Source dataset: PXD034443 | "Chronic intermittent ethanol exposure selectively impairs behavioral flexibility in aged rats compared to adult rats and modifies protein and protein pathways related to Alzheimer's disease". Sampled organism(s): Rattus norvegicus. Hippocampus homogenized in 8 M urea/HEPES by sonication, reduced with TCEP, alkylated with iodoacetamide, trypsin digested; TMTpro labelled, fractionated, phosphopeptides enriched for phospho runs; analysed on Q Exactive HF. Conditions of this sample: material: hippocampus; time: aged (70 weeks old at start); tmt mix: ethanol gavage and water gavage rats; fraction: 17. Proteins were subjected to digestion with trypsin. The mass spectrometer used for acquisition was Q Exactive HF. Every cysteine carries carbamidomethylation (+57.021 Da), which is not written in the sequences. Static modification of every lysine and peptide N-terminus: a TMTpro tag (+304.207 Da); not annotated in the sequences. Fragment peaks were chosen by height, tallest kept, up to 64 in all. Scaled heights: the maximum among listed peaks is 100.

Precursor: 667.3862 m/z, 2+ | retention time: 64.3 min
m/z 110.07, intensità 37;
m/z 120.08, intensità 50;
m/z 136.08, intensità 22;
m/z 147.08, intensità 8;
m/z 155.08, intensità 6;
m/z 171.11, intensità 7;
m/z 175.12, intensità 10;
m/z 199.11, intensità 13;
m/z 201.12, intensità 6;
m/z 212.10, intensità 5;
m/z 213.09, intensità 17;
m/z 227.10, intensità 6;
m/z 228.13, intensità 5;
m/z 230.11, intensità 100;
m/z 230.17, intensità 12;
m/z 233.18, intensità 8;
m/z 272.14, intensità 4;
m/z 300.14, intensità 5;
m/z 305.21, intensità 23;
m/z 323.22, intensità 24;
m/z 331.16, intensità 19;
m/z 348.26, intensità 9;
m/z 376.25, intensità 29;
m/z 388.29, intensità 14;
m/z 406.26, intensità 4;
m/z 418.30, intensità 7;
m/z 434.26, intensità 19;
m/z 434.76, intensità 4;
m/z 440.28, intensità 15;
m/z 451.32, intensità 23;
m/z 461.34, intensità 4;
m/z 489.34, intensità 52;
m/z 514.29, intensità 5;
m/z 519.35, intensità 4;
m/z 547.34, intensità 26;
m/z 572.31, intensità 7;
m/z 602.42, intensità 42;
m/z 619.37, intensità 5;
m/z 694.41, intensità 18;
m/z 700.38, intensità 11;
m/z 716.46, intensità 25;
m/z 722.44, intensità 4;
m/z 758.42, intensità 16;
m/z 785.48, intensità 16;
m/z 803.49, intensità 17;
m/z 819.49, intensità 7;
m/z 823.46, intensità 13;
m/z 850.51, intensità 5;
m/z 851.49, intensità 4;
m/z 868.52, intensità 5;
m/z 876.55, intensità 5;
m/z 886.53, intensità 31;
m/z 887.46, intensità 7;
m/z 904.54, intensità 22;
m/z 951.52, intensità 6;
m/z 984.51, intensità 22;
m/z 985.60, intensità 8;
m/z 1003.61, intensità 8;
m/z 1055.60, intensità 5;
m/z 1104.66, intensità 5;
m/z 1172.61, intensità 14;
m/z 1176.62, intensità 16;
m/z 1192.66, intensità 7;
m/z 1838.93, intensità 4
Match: AIINSTVTPN
Reliability: very strong
Mods: only the fixed ones; Elemental formula: C52[13C]7H101N13[15N]2O19; Calculated mass: 1332.7574 Da; Precursor error: +0.4 ppm; Protein: Homer protein homolog 3 (Homer3, Q9Z2X5); Species: Rattus norvegicus; Precursor neutral mass: 1332.758 Da
Labelled peaks:
y_2 230.11
y_3 331.16
b_1 376.25
b_2 489.34
b_3 602.42
b_4 716.46
b_5 803.49
b_6 904.54
b_7 1003.61
b_8 1104.66
y_2-H2O 212.10
y_2-NH3 213.09
b_5-H2O 785.48
b_6-H2O 886.53
b_7-H2O 985.60
a_1 348.26
a_2 461.34
a_6 876.55
int(TP-CO) 171.11
int(TP) 199.11
int(TV) 201.12
int(IN) 228.13
intact tag 305.21